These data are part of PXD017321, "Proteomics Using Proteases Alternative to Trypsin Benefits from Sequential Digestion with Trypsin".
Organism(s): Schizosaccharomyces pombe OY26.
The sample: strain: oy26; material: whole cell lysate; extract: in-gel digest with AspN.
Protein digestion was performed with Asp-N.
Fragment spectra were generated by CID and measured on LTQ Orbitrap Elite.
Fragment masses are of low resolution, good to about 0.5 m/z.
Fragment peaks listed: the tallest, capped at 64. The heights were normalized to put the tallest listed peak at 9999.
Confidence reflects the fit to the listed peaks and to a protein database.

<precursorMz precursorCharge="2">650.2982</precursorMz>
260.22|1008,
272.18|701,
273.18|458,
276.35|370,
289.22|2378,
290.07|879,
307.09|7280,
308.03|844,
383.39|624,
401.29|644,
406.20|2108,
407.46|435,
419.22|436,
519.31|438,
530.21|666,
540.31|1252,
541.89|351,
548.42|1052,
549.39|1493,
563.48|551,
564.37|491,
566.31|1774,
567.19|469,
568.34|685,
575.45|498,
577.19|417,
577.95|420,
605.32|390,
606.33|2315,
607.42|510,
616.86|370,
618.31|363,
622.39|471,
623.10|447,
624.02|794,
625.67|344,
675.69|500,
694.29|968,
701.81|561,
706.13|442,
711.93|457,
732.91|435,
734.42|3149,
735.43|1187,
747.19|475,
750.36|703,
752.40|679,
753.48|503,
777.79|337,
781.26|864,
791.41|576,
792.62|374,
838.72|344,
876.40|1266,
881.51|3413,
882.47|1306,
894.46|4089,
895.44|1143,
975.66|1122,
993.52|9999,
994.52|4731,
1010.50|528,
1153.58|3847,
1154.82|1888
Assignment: DSSEFKSIVC(cam)Q (prob. 99%)
Formula: C54H86N14O21S; Cleavages seen: 9 of 10; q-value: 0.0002; Protein match: Thioredoxin-1 (trx1, O14463); Organism: Schizosaccharomyces pombe; Observed mass: 1298.582 Da; Stretches of unproven order: D1-S2
Ion assignments:
993.52  b(9)
307.09  y(2)
994.52  b(9) M+1
894.46  b(8)
1153.58  b(10)
881.51  y(7)
734.42  y(6)
289.22  y(2)-H2O
606.33  y(5)
406.20  y(3)
566.31  b(5)
549.39  y(9)++
882.47  y(7) M+1
876.40  b(8)-H2O
540.31  y(9)-H2O++
735.43  y(6) M+1
895.44  b(8) M+1
694.29  b(6)
781.26  b(7)
272.18  b(3)-H2O
401.29  b(4)-H2O
1010.50  y(8)
607.42  y(5) M+1
567.19  b(5) M+1
519.31  y(4)
419.22  b(4)